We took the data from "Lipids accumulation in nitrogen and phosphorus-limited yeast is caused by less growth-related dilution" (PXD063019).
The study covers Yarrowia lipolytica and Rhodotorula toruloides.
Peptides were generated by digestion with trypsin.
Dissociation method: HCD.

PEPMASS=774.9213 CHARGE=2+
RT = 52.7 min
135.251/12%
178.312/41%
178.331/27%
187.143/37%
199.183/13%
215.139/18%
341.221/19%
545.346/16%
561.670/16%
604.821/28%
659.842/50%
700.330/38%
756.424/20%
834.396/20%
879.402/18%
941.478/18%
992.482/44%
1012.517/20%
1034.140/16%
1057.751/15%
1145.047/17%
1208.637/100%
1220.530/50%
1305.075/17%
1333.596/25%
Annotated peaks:
341.221  b3
604.821  y11²⁺
659.842  y12-H2O²⁺
700.330  y6
941.478  y8
1012.517  y9
1208.637  y11
Candidate: LVQPVAQIPDSPER
Confidence: 90%
Mods: none; Backbone bonds with an ion: 4 of 13; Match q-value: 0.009; Order not fixed by the main ion series: L1-Q3, P4-V5, Q7-I8, P9-R14